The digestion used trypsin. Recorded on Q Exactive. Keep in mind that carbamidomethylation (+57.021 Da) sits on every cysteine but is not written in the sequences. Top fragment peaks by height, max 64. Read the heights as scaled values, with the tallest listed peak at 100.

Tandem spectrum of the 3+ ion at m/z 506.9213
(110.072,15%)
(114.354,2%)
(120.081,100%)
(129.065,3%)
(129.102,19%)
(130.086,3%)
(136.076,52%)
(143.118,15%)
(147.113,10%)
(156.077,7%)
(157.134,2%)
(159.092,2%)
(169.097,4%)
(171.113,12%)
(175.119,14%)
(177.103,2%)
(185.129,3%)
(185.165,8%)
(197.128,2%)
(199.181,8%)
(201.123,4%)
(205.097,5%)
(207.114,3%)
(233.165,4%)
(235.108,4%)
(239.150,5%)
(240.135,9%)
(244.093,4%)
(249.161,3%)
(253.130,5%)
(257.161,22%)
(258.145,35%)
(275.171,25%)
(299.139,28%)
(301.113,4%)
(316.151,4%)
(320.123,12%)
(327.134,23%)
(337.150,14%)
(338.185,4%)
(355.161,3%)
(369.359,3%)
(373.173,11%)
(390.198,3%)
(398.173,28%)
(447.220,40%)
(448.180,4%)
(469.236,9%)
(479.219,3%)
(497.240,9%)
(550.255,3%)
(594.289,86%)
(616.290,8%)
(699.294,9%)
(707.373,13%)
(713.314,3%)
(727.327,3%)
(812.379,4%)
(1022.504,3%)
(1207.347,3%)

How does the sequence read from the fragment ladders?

Charge 3+ and m/z 506.9213 put the neutral mass of the precursor at 1517.742 Da.

y series from the C-terminal end, starting value H2O + H+ (19.018):
y1 147.113: +128.095 = K
y2 275.171: +128.058 = Q
y3 390.198: +115.027 = D
y4 447.220: +57.022 = G
y5 594.289: +147.069 = F
y6 707.373: +113.084 = L/I
MH+ exceeds the last y ion by 811.38, corresponding to a gap, not read here

In the b series, reading runs from the N-terminus and begins at a proton (1.007):
b2 327.134: +326.127 = maybe Y + Y
b3 398.173: +71.039 = A
b4 497.240: +99.067 = V
b6 699.294: +202.054 = tentatively D + S, order unknown
b7 812.379: +113.085 = L/I

From these steps alone: (326.127 Da)AV(202.054 Da)LLFGDQK. L is written for L/I.

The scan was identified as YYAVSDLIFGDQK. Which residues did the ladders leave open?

- YY: calculated 326.127, observed 326.127
- SD: calculated 202.059, observed 202.054
Its calculated mass is 1517.740 Da, and the precursor gives 1517.742.

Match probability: 99%
Explained peaks: 120.081 imm(F), 129.102 y1-18, 130.086 y1-17, 136.076 imm(Y), 143.118 AV-28 internal, 147.113 y1, 171.113 AV internal, 177.103 FG-28 internal, 205.097 FG internal, 207.114 YA-28 internal, 235.108 YA internal, 244.093 DQ internal, 257.161 y2-18, 258.145 y2-17, 275.171 y2, 299.139 a2, 301.113 GDQ internal, 316.151 SDL internal, 320.123 FGD internal, 327.134 b2, 373.173 y3-17, 390.198 y3, 398.173 b3, 447.220 y4, 448.180 FGDQ internal, 497.240 b4, 594.289 y5, 699.294 b6, 707.373 y6, 812.379 b7